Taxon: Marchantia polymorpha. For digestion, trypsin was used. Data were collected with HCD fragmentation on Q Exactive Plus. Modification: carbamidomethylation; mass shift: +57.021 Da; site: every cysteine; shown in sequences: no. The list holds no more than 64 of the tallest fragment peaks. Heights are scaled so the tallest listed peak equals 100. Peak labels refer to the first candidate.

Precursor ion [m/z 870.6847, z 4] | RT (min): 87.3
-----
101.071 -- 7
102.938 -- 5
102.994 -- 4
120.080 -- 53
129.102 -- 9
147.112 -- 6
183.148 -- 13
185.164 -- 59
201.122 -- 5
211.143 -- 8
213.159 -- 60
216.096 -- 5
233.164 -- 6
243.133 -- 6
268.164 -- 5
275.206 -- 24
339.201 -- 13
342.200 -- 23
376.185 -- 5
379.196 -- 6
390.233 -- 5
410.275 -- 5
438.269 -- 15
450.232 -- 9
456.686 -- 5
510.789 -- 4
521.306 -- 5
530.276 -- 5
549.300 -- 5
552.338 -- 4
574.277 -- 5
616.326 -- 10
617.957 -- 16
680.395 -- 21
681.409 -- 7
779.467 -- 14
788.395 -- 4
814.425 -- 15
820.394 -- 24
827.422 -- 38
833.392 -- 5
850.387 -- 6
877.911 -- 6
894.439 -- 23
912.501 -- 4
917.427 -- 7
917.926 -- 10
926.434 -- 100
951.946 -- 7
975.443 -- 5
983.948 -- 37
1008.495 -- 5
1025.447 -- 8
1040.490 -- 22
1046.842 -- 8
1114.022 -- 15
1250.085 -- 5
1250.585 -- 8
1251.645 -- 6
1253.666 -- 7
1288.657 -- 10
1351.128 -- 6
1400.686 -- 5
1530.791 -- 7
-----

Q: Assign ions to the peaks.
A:
101.071,immonium Q
120.080,immonium F
129.102,y1-H2O
147.112,y1
183.148,PL-CO internal
185.164,a2
201.122,VT internal
211.143,PL internal
213.159,b2
216.096,SQ internal
243.133,LE internal
268.164,PLG internal
275.206,y2
339.201,PLGA internal
342.200,b3
376.185,FLD internal
390.233,y3
438.269,PLGAV internal
530.276,y9-H2O(2+)
552.338,b5
616.326,y5
617.957,y16(3+)
680.395,b7
779.467,b8
788.395,y14-CH4SO(2+)
820.394,y14(2+)
827.422,y7
877.911,y15(2+)
894.439,y16-CH4SO(2+)
917.427,y16-H2O(2+)
917.926,y16-NH3(2+)
926.434,y16(2+)
951.946,y17-CH4SO(2+)
983.948,y17(2+)
1008.495,y18-CH4SO(2+)
1040.490,y18(2+)
1046.842,y29(3+)
1114.022,y19(2+)
1250.085,y22(2+)
1250.585,y22(2+) M+1
1253.666,b13
1288.657,y11
1351.128,y24(2+)

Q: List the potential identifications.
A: {"VLEPLGAVTTGSQFLDPDGM(ox)FPNHIPNPEDKK": "99%"}